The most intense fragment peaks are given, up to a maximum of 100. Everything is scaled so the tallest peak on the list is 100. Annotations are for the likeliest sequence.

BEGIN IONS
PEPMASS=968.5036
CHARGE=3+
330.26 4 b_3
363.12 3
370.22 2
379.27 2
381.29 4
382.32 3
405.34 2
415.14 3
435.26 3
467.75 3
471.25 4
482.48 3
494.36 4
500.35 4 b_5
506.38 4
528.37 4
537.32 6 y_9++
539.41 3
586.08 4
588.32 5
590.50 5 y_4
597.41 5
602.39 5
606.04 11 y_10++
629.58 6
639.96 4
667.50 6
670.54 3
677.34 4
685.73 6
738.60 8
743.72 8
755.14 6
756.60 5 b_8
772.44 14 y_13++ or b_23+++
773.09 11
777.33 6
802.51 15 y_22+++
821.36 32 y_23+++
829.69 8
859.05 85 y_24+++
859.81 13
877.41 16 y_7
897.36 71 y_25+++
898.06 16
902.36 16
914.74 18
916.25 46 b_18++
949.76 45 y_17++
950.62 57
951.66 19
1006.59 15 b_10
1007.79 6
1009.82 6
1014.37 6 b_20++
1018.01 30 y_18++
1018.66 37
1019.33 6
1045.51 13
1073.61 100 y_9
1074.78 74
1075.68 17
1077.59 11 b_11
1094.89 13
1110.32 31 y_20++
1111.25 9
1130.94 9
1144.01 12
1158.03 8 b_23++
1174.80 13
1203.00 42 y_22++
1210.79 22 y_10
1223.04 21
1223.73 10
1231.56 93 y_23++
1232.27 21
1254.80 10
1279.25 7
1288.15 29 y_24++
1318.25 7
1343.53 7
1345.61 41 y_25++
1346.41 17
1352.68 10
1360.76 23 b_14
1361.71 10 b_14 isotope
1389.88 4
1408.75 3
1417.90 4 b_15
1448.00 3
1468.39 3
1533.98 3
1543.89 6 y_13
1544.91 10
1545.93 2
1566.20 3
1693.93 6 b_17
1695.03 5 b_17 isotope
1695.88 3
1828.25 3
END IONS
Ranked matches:
1. TLDIGGQALHAGLIGFEHPVTGEYIER(+10.01): 99%
Share of listed intensity explained: 57%
Source protein: Pseudouridine synthase (NWMN_1108, A0A0H3K874)
Location: 259-285
Organism: Staphylococcus aureus

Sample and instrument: The specimen is from Staphylococcus aureus subsp. aureus str. Newman. The protease here was trypsin. Fragment masses are of low resolution, good to about 0.5 m/z.